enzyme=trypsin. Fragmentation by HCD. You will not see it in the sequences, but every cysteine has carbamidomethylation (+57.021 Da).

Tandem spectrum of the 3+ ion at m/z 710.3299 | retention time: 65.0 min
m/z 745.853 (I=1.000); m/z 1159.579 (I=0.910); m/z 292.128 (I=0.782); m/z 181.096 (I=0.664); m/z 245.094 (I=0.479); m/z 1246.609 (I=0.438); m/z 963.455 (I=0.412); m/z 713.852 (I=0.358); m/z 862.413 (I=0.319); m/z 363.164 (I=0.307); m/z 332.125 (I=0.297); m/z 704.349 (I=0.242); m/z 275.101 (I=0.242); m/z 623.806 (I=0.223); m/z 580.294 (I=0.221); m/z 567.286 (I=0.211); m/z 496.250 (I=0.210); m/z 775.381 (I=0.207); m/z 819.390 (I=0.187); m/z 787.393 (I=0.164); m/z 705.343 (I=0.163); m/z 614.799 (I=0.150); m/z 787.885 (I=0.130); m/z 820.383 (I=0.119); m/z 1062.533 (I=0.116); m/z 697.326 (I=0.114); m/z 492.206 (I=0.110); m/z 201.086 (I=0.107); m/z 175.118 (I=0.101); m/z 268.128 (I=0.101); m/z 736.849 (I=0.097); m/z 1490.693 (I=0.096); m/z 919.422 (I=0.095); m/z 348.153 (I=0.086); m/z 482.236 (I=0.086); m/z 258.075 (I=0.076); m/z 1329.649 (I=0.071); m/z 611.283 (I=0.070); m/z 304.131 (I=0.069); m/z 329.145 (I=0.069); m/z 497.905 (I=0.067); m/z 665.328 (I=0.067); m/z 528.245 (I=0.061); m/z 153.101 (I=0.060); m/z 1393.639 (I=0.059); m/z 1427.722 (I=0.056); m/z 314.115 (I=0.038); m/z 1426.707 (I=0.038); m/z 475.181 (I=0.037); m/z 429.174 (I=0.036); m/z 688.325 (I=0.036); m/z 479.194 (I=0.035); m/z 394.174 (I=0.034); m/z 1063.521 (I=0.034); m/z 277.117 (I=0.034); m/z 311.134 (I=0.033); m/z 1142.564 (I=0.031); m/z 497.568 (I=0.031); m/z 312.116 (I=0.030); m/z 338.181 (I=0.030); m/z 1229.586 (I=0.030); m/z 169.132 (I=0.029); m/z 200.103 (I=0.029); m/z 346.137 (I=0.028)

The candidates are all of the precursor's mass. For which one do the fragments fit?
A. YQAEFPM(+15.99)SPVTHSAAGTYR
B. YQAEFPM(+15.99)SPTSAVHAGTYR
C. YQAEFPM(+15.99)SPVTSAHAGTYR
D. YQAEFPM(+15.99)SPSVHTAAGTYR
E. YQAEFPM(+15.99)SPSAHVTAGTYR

C (YQAEFPM(+15.99)SPVTSAHAGTYR). Matched b and y ions by option: 21 for A, 19 for B, 23 for C, 18 for D and 18 for E.

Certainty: firm
Fragment ions: {"y1": 175.118, "internal QA": 200.103, "internal AE": 201.086, "internal PM(+15.99)": 245.094, "b2-NH3": 275.101, "internal EF": 277.117, "b2": 292.128, "internal QAE-H2O": 311.134, "internal PM(+15.99)S-H2O": 314.115, "internal QAE": 329.145, "internal PM(+15.99)S": 332.125, "y2": 338.181, "b3-NH3": 346.137, "internal AEF": 348.153, "b3": 363.164, "b4-NH3": 475.181, "internal FPM(+15.99)S": 479.194, "y9^2+": 482.236, "b4": 492.206, "y4": 496.250, "internal PM(+15.99)SPV": 528.245, "y5": 567.286, "y11^2+": 580.294, "y12-H2O^2+": 614.799, "y12^2+": 623.806, "y13-CH4SO^2+": 665.328, "y13-H2O^2+": 688.325, "y13^2+": 697.326, "y6": 704.349, "y14-CH4SO^2+": 713.852, "y14-H2O^2+": 736.849, "y14^2+": 745.853, "y7": 775.381, "y15-CH4SO^2+": 787.393, "y15^2+": 819.390, "y8": 862.413, "y17^2+": 919.422, "y9": 963.455, "y10": 1062.533, "y11-NH3": 1142.564, "y11": 1159.579, "y12-NH3": 1229.586, "y12": 1246.609, "y13-CH4SO": 1329.649, "y13": 1393.639, "y14-CH4SO": 1426.707, "y14-CH4SO iso1": 1427.722, "y14": 1490.693}